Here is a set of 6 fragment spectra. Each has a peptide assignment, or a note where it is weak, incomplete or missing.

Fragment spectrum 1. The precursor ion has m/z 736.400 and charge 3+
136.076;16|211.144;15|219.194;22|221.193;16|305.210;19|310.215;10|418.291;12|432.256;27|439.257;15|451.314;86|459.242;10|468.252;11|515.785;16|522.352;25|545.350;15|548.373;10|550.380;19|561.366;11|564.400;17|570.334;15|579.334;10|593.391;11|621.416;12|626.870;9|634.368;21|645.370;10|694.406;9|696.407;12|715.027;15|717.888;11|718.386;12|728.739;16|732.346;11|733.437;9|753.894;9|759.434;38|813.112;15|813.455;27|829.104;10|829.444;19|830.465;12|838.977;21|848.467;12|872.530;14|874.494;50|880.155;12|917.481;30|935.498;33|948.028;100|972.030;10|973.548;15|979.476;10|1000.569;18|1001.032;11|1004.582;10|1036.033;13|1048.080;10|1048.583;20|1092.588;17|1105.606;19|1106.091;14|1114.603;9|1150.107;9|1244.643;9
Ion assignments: y1 +K[iTRAQ8plex] = 451.314; b6 = 935.498; b7 +L = 1048.583; b8 +G = 1105.606; b6-H2O = 917.481; imm. Y = 136.076; whole tag = 305.210
Peptide candidates:
  [iTRAQ8plex]-VTTDDVLGQVGM[Oxidation]GYK[iTRAQ8plex]	uncertain, 50%
Measured neutral mass: 2206.178 Da

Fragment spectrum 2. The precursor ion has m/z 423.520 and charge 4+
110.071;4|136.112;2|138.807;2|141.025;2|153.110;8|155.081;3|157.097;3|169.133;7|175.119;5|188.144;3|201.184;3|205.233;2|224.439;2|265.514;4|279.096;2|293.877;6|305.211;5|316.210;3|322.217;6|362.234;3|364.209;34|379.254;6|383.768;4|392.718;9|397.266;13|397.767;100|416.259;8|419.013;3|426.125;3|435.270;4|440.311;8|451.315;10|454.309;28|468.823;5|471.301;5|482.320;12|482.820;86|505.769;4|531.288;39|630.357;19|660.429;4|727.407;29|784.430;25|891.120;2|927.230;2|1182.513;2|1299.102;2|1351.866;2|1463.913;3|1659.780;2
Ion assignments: y1 +R = 175.119; y3 +QL = 416.259; y4 +D = 531.288; y5 +V = 630.357; y6 +P = 727.407; y6^2 = 364.209; y7 +G = 784.430; y7^2 = 392.718; b1 +[iTRAQ8plex]-G = 362.234; b2^2 +K[iTRAQ8plex] = 397.767; b3^2 +L = 454.309; b4^2 +G = 482.820; p-H2O^4 = 419.013; int(GP) = 155.081; whole tag = 305.211
Peptide candidates:
  [iTRAQ8plex]-GK[iTRAQ8plex]LGPVDQLR	probable, 90%
Calculated mass: 1690.0351 Da
Measured neutral mass: 1690.051 Da

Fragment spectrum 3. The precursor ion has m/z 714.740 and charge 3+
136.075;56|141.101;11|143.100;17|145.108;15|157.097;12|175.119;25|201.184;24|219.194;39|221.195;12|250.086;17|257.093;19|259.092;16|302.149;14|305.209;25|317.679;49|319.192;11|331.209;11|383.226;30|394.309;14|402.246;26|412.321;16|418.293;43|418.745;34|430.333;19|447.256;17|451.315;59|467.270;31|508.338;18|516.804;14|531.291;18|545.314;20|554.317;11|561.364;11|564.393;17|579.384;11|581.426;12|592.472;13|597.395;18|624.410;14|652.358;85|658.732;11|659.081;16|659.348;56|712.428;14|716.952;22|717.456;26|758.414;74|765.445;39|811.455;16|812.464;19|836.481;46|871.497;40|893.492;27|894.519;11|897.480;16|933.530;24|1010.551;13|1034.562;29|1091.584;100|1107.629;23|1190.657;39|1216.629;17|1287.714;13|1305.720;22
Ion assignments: y1 +K[iTRAQ8plex] = 451.315; b1 +[iTRAQ8plex]-I = 418.293; b4 +FEA = 765.445; b5 +A = 836.481; b6 +P = 933.530; b7^2 +R = 545.314; whole tag = 305.209
Peptide candidates:
  [iTRAQ8plex]-IFEAAPRPFENDK[iTRAQ8plex]	uncertain, 45%
Measured neutral mass: 2141.198 Da

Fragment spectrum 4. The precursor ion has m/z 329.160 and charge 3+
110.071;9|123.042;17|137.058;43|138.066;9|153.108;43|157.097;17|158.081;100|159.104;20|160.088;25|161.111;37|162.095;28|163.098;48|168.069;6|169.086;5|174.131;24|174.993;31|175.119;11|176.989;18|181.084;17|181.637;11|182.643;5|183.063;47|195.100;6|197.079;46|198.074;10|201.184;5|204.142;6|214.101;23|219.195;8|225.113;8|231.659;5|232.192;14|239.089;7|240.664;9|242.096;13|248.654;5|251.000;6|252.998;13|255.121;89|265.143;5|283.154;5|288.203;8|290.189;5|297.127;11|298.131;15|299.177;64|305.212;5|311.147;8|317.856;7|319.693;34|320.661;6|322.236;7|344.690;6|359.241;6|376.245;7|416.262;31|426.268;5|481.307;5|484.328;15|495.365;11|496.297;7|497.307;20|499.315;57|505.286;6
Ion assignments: -
Peptide candidates: no peptide assigned
Measured neutral mass: 984.458 Da

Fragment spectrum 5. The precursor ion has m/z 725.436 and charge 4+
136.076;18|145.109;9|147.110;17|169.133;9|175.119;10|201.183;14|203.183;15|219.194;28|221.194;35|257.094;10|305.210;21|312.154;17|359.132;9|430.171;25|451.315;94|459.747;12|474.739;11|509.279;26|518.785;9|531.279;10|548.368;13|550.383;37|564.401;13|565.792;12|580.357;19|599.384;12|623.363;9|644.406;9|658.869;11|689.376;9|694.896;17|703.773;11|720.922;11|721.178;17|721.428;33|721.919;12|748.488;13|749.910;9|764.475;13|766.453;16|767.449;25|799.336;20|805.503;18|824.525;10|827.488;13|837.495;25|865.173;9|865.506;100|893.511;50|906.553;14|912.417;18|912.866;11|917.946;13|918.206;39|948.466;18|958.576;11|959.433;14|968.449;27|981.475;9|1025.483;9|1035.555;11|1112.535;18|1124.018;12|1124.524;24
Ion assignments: -
Peptide candidates: no reliable match
Measured neutral mass: 2897.715 Da

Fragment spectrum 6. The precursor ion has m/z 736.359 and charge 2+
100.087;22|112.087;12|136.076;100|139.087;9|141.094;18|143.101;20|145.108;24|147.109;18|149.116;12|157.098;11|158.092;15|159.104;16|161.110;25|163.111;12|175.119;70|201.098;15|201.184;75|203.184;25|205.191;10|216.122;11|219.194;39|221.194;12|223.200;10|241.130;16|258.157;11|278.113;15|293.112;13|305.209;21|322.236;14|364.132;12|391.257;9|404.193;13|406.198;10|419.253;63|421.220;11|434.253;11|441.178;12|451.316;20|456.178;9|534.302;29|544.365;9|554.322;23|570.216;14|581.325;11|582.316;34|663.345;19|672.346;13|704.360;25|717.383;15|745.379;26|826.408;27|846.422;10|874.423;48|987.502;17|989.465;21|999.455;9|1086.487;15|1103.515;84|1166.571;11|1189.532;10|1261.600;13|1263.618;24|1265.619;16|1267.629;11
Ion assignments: y1 +R = 175.119; b1 +[iTRAQ8plex]-N = 419.253; b2 +Y = 582.316; b3 +Y = 745.379; b4 +E = 874.423; b5 +L = 987.502; y1-NH3 = 158.092; y2-CH4SO = 258.157; y3-CH4SO = 421.220; y4-CH4SO = 534.302; y5-CH4SO = 663.345; y6-CH4SO = 826.408; y7-CH4SO = 989.465; a1 = 391.257; a2 = 554.322; a3 = 717.383; a4 = 846.422; p-CH4SO^2 = 704.360; int(YEL) = 406.198; int(YYE) = 456.178; imm. R-NH3 = 112.087; imm. Y = 136.076; whole tag = 305.209
Peptide candidates:
  [iTRAQ8plex]-NYYELYM[Oxidation]R	favoured, 80%
Measured neutral mass: 1470.703 Da

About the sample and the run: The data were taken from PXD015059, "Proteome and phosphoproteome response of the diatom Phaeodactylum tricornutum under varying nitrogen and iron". In terms of species, the sample is from Phaeodactylum tricornutum. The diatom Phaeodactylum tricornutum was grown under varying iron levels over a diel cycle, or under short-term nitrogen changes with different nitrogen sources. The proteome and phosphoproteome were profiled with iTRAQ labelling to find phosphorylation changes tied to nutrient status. The digesting enzyme was trypsin. Tandem mass spectra were obtained on LTQ Orbitrap Velos.